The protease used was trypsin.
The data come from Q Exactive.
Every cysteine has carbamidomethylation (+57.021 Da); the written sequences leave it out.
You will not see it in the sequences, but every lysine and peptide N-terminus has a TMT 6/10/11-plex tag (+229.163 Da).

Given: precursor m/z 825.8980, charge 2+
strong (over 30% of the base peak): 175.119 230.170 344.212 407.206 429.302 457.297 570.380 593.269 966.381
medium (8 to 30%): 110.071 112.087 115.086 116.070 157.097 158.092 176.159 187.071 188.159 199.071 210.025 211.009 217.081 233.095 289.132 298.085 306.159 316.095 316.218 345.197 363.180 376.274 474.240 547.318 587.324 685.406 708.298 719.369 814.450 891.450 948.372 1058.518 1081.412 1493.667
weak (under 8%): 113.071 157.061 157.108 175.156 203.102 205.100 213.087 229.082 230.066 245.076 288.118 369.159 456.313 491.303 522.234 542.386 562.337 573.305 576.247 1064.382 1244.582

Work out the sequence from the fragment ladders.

The neutral mass is 1649.781 Da for the 2+ precursor at m/z 825.8980.

y series, read from the C-terminus, beginning at water plus a proton (19.018):
y1 175.119: +156.101 = R
y2 306.159: +131.040 = M
y3 407.206: +101.047 = T
y4 522.234: +115.028 = D
y5 593.269: +71.035 = A
y6 708.298: +115.029 = D
y8 966.381: +258.083 = perhaps E + E
y9 1081.412: +115.031 = perhaps D
MH+ minus the last y ion: 569.38 = a stretch that the mass alone does not identify

b ions read from the N-terminal end; the starting point is a proton (1.007):
b1 344.212: +343.205 = N with the terminal +229.16
b2 457.297: +113.085 = L/I
b3 570.380: +113.083 = L/I
b4 685.406: +115.026 = perhaps D
b5 814.450: +129.044 = E
b7 1058.518: +244.068 = perhaps D + E (order unknown)
b? 1244.582: +186.064 = perhaps W, or A + D, or E + G (order unknown)
From the last b ion to the whole peptide (MH+ - H2O): 388.20 = a stretch that the mass alone does not identify

From b 814.450, y 708.298 and the neutral mass: 129.05 = E

That gives NLL(115.026 Da)EEDADTMR; these steps do not settle the rest. I and L are not distinguished.

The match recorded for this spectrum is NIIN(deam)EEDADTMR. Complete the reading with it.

N(deam) accounts for the 115.026 gap (calc. 115.027).
Whole peptide: calculated 1649.777 Da, measured 1649.781.

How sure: 99%
Labelled peaks: 175.119 is y1 +R, 306.159 is y2 +M, 407.206 is y3 +T, 522.234 is y4 +D, 593.269 is y5 +A, 708.298 is y6 +D, 966.381 is y8 +EE, 1081.412 is y9 +N(deam), 344.212 is b1 +N, 457.297 is b2 +I, 570.380 is b3 +I, 685.406 is b4 +N(deam), 814.450 is b5 +E, 1058.518 is b7 +ED, 1244.582 is b9 +AD, 157.108 is y1-H2O, 158.092 is y1-NH3, 289.132 is y2-NH3, 576.247 is y5-NH3, 948.372 is y8-H2O, 1064.382 is y9-NH3, 316.218 is a1, 429.302 is a2, 542.386 is a3, 187.071 is int. DA, 199.071 is int. DT-H2O, 205.100 is int. TM-CO, 217.081 is int. DT, 233.095 is int. TM, 245.076 is int. N(deam)E, 288.118 is int. ADT, 112.087 is R-NH3 immonium, 230.170 is tag ion